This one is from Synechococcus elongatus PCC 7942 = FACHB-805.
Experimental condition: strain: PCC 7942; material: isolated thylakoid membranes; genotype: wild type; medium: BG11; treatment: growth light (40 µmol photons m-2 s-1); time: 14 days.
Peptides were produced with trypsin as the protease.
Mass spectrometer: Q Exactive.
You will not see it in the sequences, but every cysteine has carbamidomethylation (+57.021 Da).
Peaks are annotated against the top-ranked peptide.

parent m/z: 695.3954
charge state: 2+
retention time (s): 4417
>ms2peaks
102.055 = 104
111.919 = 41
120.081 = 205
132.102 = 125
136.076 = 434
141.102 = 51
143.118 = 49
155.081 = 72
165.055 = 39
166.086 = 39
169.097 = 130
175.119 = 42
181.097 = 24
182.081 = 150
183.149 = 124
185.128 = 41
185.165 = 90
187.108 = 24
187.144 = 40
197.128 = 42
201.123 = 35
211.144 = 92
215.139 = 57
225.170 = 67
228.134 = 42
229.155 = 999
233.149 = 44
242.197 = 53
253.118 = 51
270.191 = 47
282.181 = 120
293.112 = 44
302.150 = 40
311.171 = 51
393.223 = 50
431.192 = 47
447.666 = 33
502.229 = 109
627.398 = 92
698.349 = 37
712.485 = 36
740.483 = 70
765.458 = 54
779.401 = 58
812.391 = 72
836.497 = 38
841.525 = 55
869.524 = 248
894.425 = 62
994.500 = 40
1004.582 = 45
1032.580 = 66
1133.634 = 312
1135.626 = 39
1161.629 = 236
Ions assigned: 132.10 [y1] | 229.16 [y2] | 270.19 [b2] | 627.40 [b5] | 740.48 [b6] | 869.52 [b7] | 1032.58 [b8] | 1161.63 [b9] | 211.14 [y2-H2O] | 242.20 [a2] | 712.49 [a6] | 841.53 [a7] | 1133.63 [a9] | 293.11 [internal-EY] | 102.06 [E immonium] | 120.08 [F immonium] | 136.08 [Y immonium]
First choice: RIPLFLEYEPL
How sure: secure
Modified residues: none | Monoisotopic mass: 1388.7704 Da | Precursor mass error: +4.2 ppm | Order not fixed by the main ion series: R1-I2, P3-F5